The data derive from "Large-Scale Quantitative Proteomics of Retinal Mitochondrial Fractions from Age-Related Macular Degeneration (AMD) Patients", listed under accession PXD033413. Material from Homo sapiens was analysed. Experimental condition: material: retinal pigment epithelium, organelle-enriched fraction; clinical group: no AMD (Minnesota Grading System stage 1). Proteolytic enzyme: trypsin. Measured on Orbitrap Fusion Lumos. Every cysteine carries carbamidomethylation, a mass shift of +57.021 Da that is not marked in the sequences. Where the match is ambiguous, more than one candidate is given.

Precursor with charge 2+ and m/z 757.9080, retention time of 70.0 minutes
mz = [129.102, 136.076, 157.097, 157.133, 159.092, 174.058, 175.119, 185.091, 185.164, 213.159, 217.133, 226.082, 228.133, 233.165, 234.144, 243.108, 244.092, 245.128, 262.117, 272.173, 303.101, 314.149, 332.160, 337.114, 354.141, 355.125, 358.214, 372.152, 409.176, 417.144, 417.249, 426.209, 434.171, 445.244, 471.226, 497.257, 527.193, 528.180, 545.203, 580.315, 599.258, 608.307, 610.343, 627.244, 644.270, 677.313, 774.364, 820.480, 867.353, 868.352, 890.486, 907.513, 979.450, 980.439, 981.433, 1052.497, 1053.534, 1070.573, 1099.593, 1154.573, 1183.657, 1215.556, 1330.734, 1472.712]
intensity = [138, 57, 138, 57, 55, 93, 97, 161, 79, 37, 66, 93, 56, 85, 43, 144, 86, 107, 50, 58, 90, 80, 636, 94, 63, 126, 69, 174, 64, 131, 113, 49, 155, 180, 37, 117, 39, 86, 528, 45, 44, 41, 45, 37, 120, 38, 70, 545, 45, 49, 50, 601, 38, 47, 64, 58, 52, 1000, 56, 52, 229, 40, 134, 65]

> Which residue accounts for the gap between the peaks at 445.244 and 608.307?
A gap of 163.063 fits tyrosine (Y), residue mass 163.063.

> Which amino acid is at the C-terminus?
The residue is arginine (R).

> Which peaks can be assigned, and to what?
y1 +R at 175.119; y4 +AHN at 497.257; y5 +I at 610.343; y7 +PI at 820.480; y8 +S at 907.513; y9 +Y at 1070.573; y10 +I at 1183.657; y11 +F at 1330.734; b2 +SP at 185.091; b3 +F at 332.160; b4 +I at 445.244; b5 +Y at 608.307; y8-NH3 at 890.486; b3-H2O at 314.149; a2 at 157.097; a4 at 417.249; a5 at 580.315; PF-CO internal at 217.133; PF internal at 245.128; PFI internal at 358.214; Y immonium at 136.076

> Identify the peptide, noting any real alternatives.
SPFIYSPIIAHNR 99%

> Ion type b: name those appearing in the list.
b2, b3, b4 and b5.

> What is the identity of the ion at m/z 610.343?
At m/z 610.343: y5, corresponding to the last 5 residues (IAHNR), charge 1+.

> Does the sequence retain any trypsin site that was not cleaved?
No missed sites.

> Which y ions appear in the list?
y1, y4, y5, y7, y8, y9, y10 and y11.